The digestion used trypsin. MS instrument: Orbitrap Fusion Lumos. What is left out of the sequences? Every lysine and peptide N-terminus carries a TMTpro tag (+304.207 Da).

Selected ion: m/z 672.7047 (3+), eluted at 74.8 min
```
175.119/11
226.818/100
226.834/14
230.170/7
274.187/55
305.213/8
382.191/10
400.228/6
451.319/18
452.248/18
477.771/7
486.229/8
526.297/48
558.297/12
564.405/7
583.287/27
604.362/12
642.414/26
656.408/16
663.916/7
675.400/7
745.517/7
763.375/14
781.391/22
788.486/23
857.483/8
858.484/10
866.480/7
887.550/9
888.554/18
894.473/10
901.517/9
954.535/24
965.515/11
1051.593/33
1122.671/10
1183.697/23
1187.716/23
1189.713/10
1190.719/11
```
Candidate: M(ox)MPTLAPPSVLSAPQR [95%]
Mods: oxidation on M1
Precursor error: +2.7 ppm
Explained intensity: 39%
Backbone bonds with an ion: 10 of 15
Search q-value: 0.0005
Order not fixed by the main ion series: P3-T4, S9-L11, S12-A13, P14-Q15
Interpreted peaks: 526.297 [y10^2+] | 1051.593 [y10] | 583.287 [b2] | 954.535 [y9] | 781.391 [b4] | 452.248 [b1] | 763.375 [b4-H2O] | 558.297 [y5] | 965.515 [b6] | 175.119 [y1] | 894.473 [b5] | 901.517 [b6-CH4SO] | 857.483 [y8] | 305.213 [cleaved tag] | 477.771 [y9^2+] | 866.480 [a5] | 400.228 [y3]